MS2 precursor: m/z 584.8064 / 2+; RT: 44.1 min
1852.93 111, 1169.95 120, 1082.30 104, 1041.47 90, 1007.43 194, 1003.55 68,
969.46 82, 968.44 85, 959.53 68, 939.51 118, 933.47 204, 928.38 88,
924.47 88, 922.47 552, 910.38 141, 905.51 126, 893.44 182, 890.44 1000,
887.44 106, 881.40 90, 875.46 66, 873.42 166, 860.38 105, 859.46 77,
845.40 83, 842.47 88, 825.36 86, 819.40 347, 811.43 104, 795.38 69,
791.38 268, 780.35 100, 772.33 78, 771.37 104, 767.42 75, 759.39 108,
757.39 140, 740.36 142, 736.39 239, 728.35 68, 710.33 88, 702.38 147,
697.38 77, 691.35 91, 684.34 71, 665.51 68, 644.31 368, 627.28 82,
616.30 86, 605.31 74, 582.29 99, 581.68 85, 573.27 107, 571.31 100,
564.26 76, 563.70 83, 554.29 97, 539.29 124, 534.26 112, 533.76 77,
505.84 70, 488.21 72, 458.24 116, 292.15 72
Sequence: VFWKSGNALF - 0.99
Theoretical neutral mass: 1167.6077 Da
Precursor error: -8.1 ppm
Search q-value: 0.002
Protein: Eukaryotic translation initiation factor 3 subunit A (EIF3A, Q14152)
Position in protein: 282-291
Species: Homo sapiens
Precursor neutral mass: 1167.598 Da
Order taken from the database: V1-F2, K4-N7, L9-F10
Matched peaks: 890.44 is b8 | 922.47 is y8 | 819.40 is b7 | 736.39 is y7 | 873.42 is b8-NH3

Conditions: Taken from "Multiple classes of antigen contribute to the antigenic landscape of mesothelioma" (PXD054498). Sample organism: Homo sapiens. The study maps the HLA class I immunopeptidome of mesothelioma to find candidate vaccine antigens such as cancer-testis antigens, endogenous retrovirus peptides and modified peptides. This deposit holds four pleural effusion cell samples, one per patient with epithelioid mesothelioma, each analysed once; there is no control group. Sample details: material: pleural effusion cells; clinical group: epithelioid malignant pleural mesothelioma; extract: HLA class I peptides (W6/32 immunoprecipitation). The samples were not digested with a protease. Note that the instrument was Bruker Daltonics timsTOF series.